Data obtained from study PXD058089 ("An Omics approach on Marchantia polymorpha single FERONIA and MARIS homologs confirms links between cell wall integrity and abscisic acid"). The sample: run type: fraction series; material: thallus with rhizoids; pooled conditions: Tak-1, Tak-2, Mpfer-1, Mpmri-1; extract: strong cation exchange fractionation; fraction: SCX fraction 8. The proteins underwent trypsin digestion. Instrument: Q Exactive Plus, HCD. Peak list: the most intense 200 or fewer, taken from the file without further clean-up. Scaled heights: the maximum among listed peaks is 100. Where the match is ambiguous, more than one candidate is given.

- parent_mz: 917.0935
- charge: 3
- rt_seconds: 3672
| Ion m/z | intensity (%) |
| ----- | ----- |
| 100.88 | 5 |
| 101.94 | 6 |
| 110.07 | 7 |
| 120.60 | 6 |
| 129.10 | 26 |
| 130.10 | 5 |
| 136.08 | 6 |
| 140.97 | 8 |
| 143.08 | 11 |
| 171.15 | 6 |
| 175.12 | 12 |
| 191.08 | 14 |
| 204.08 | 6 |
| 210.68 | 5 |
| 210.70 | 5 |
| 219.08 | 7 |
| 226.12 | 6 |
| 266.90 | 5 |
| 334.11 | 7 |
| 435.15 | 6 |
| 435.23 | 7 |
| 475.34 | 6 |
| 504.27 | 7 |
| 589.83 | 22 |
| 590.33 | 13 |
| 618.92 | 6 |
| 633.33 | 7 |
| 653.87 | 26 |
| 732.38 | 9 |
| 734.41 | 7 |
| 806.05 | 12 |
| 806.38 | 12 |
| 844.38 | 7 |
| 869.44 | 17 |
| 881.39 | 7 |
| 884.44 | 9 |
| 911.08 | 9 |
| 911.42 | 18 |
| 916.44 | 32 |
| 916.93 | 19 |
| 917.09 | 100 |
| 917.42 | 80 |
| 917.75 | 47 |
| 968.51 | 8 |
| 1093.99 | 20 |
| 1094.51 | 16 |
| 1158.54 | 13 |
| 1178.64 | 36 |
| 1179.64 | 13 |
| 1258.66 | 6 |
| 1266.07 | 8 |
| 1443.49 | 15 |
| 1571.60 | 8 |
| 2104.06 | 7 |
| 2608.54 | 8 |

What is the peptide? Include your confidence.
* SMDTKDDENEYDKPIVHVESIER (prob. 0.99)

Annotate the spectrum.
110.07 imm(H)
136.08 imm(Y)
175.12 y1+
191.08 a2+
219.08 b2+
334.11 b3+
435.15 b4+
435.23 y7++
504.27 y4+
589.83 y10++
590.33 y10++ isotope
633.33 y5+
653.87 y11++
732.38 y6+
806.05 y20+++
806.38 y20+++ isotope
869.44 y7+
911.08 p-H2O+++
911.42 p-NH3+++
968.51 y8+
1093.99 y18++
1178.64 y10+
1179.64 y10+ isotope
1266.07 y21++
1443.49 b12+
1571.60 b13+